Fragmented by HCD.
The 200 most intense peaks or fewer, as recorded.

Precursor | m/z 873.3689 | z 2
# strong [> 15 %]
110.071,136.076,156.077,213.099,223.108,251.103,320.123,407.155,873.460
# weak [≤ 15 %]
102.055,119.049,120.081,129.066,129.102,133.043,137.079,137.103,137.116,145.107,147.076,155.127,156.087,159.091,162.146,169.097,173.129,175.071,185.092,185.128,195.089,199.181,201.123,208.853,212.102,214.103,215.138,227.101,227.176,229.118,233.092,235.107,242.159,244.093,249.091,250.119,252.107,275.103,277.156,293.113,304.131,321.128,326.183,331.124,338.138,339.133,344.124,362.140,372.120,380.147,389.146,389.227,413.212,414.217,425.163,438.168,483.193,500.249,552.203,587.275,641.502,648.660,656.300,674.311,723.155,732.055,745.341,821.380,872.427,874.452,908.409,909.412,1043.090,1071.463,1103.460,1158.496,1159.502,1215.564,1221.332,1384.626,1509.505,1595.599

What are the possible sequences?
SSYSYSYSFSSSSIGH - 99%

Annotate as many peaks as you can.
110.071 -> Imm-H, 120.081 -> Imm-F, 136.076 -> Imm-Y, 137.079 -> Imm-Y 13C, 147.076 -> a2, 156.077 -> y1, 173.129 -> internal SI-CO, 175.071 -> b2, 195.089 -> y2-H2O, 201.123 -> internal SI, 213.099 -> y2, 214.103 -> y2 13C, 223.108 -> internal SY-CO, 233.092 -> internal SY-H2O, 235.107 -> internal SF, 251.103 -> internal SY, 252.107 -> internal SY 13C, 320.123 -> b3-H2O, 321.128 -> b3-H2O 13C, 326.183 -> y3, 338.138 -> b3, 407.155 -> b4-H2O, 413.212 -> y4, 414.217 -> y4 13C, 425.163 -> b4, 500.249 -> y5, 587.275 -> y6, 656.300 -> y7-H2O, 674.311 -> y7, 821.380 -> y8, 908.409 -> y9, 909.412 -> y9 13C, 1071.463 -> y10, 1158.496 -> y11, 1159.502 -> y11 13C

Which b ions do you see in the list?
b2, b3 and b4.

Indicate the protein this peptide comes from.
Desmoplakin (DSP, P15924), residues 2856 to 2871.

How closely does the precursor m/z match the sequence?
Computed m/z 873.3681, giving +0.9 ppm error.